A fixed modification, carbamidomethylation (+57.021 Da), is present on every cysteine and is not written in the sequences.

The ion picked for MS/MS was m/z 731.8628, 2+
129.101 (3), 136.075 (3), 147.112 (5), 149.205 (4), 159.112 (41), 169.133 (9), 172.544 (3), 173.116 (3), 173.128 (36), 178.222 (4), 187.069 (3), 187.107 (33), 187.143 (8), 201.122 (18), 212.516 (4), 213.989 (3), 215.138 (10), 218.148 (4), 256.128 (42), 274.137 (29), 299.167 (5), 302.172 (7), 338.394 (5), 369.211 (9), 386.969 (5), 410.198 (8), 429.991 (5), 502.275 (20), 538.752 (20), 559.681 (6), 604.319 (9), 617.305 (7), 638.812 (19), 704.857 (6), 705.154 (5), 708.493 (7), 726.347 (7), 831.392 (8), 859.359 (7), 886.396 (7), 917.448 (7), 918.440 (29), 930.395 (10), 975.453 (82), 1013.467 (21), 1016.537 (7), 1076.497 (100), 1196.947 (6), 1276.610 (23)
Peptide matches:
- SVSITGSVDDHFAK: very high
Molecular formula: C63H99N17O23
Calculated mass: 1461.7100 Da
Share of listed intensity explained: 72%
Protein: Transcription cofactor vestigial-like protein 4 (VGLL4, Q14135)
Taxon: Homo sapiens
Observed mass: 1461.711 Da
Identified fragments:
  1076.497 y10
  975.453 y9
  256.128 b3-H2O
  159.112 a2
  187.107 b2
  274.137 b3
  918.440 y8
  1276.610 y12
  538.752 y10^2+
  502.275 y4
  638.812 y12^2+
  201.122 y2-NH3
  215.138 int. IT
  369.211 b4-H2O
  187.143 int. IT-CO
  831.392 y7
  302.172 int. SIT
  617.305 y5
  147.112 y1
  218.148 y2
  129.101 y1-H2O

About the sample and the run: The sample was obtained from Homo sapiens. Spectra were acquired by HCD fragmentation.